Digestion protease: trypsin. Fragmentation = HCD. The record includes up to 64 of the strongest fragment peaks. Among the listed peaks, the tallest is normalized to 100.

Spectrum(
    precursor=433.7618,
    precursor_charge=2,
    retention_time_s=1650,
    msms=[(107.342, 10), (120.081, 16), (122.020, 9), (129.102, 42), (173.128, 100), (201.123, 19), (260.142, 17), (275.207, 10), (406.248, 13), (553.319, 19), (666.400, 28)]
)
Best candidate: SLLFMKK - very strong
PTMs: none; Monoisotopic mass: 865.5095 Da; Matched intensity: 93%; Bonds covered: 4 of 6; Precursor neutral mass: 865.509 Da; Stretches of unproven order: S1-L2
Fragment matches:
120.081  Imm-F
129.102  y1-H2O
173.128  a2
201.123  b2
260.142  int. MK
275.207  y2
406.248  y3
553.319  y4
666.400  y5